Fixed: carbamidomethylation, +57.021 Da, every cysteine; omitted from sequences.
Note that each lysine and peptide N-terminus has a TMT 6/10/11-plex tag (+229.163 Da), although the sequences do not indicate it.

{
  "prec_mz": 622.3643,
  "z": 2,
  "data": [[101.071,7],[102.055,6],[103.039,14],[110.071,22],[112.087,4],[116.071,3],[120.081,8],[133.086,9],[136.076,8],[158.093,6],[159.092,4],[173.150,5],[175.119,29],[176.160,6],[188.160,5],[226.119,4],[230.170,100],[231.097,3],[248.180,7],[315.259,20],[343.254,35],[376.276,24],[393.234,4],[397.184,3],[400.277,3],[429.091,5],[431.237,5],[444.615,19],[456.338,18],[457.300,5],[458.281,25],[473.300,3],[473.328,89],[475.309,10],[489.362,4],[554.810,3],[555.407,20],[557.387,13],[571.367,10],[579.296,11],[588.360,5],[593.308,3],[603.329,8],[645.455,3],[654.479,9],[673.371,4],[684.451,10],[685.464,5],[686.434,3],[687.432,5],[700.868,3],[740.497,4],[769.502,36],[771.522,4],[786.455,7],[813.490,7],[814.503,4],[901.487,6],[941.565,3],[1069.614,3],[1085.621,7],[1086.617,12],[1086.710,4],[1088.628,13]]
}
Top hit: LDILEQQR
Reliability: confident
Could also be: nothing close
Modified residues: only the fixed ones | Calculated mass: 1242.7135 Da | Precursor mass error: +0.4 ppm | Explained intensity: 38% | Backbone bonds with an ion: 7 of 7 | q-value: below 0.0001 | Neutral mass: 1242.714 Da
Annotated peaks: Q immonium 101.071, E immonium 102.055, R-NH3 immonium 112.087, y1-NH3 158.093, y1 175.119, cleaved tag 230.170, a1 315.259, b1 343.254, y3 431.237, b2 458.281, b3 571.367, y5 673.371, b4 684.451, y6 786.455, b5 813.490, y7 901.487, b6 941.565, b7 1069.614

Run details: Species of origin: Rattus norvegicus. Recorded for this sample: strain: INS-1E; material: cell lysate; medium: Krebs-Ringer bicarbonate HEPES buffer; multiplexed conditions: high glucose 16.7 mM and low glucose 2.5 mM at 5, 30 and 60 min. Digestion was done with trypsin. Run on LTQ Orbitrap Elite.